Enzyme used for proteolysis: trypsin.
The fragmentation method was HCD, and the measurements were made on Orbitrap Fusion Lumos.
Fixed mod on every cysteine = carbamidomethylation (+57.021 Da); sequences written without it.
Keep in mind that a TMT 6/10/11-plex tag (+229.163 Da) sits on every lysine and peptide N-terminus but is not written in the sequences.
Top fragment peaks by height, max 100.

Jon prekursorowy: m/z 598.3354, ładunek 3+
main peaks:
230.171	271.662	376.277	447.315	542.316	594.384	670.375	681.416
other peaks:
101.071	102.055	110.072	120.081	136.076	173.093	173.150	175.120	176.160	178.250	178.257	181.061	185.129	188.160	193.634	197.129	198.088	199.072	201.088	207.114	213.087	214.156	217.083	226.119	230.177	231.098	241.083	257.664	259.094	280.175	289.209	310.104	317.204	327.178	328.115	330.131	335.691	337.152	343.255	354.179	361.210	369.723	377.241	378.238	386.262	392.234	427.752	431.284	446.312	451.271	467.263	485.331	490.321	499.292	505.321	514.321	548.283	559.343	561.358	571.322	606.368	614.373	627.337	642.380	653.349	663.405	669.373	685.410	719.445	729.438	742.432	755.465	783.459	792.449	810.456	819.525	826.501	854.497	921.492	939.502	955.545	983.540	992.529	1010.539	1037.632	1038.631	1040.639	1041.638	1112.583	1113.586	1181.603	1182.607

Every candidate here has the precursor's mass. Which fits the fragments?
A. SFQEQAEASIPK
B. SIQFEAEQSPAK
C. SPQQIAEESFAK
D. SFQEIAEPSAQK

The answer is C. Match counts for b and y ions: 2 for A, 3 for B, 14 for C and 2 for D.

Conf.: high
Ion assignments:
y1 +K	376.277
y2 +A	447.315
y3 +F	594.384
y4 +S	681.416
y5 +E	810.456
y6 +E	939.502
y7 +A	1010.539
b1 +S	317.204
b3 +PQ	542.316
b4 +Q	670.375
b5 +I	783.459
b6 +A	854.497
b7 +E	983.540
b8 +E	1112.583
y4-H2O	663.405
y5-H2O	792.449
y6-H2O	921.492
y7-H2O	992.529
b4-NH3	653.349
b9-H2O	1181.603
a1	289.209
a2	386.262
a3	514.321
a4	642.380
a5	755.465
a6	826.501
a7	955.545
int. AE-CO	173.093
int. IA	185.129
int. ES-H2O	199.072
int. AE	201.088
int. ES	217.083
int. PQ	226.119
int. EE-CO	231.098
int. EE-H2O	241.083
int. EE	259.094
int. AEE	330.131
int. PQQ	354.179
int. PQQI	467.263
Q immonium	101.071
E immonium	102.055
F immonium	120.081
tag ion	230.171
b8 13C	1113.586
b9-H2O 13C	1182.607